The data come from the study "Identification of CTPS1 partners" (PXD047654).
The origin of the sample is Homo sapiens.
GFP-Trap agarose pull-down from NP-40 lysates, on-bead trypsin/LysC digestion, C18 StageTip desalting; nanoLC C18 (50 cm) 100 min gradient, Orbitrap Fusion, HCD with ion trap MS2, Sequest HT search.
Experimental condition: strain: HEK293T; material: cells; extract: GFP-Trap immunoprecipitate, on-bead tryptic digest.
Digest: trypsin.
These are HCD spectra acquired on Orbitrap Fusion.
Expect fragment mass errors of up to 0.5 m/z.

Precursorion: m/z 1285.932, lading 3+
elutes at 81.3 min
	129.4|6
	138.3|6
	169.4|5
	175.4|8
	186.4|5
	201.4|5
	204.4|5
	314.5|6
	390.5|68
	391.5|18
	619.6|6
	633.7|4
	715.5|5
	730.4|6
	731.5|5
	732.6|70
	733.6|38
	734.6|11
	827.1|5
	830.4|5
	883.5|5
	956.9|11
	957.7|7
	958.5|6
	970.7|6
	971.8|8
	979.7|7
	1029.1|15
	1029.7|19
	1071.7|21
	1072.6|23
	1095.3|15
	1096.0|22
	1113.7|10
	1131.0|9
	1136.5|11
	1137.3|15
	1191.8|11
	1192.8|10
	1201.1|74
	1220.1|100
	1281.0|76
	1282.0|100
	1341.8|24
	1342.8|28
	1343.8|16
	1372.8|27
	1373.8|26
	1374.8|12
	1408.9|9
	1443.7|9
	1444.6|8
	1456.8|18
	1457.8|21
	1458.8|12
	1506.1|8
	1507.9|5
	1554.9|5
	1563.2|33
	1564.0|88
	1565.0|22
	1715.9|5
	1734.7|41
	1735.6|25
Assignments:
y_1 +R	175.4
y_4 +SAG	390.5
y_7 +GGD	619.6
y_8 +L	732.6
y_15	1372.8
y_23++	1071.7
y_24++ +E	1136.5
y_32++	1564.0
y_33+++ +R	1095.3
b_2 +AE	201.4
b_6	730.4
b_10	1113.7
b_12 +LD	1341.8
b_13 +D	1456.8
b_30++	1563.2
y_8-NH3	715.5
y_9-NH3	830.4
y_11-H2O	1029.7
y_25-H2O++	1191.8
y_32-H2O++	1554.9
y_30-H2O+++ or y_30-NH3+++	956.9
y_4 M+1	391.5
y_8 M+1	733.6
y_15 M+1	1373.8
Putative IDs: {"AELMERLQAALDDEEAGGRPAMEPGNGSLDLGGDSAGR": "90%"}
Chemical formula: C156H255N49O61S2
Calculated monoisotopic mass: 3854.7799 Da
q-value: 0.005
Protein match: Heterogeneous nuclear ribonucleoprotein U (HNRNPU, Q00839)
Residues: 32-69
Order not shown by the fragments: A1-E2, L3-E5, L7-A10, L11-D12, A16-E23, P24-D30, G32-D34, S35-G37